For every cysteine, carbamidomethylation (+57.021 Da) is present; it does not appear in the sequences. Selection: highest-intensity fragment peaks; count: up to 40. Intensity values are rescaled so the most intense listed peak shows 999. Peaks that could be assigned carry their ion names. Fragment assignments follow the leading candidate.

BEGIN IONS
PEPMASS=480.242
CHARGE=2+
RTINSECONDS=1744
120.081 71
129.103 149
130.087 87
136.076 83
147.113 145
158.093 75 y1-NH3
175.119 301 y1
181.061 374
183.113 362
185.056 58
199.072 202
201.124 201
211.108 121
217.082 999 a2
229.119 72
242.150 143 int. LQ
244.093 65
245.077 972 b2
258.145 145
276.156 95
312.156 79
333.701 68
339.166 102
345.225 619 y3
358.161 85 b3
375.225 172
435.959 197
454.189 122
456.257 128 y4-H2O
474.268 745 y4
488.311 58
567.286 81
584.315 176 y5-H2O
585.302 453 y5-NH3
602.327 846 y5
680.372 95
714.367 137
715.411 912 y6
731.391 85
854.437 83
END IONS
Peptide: DELQEGLR (prob. 99%)
Modifications: none | Elemental formula: C39H66N12O16 | Theoretical neutral mass: 958.4720 Da | Protein match: Rab GTPase-binding effector protein 2 (RABEP2, Q9H5N1) | Species: Homo sapiens | Stretches of unproven order: D1-E2, G6-L7

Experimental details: The sample originates from Homo sapiens. Proteolysis: trypsin. MS2 fragmentation method: HCD.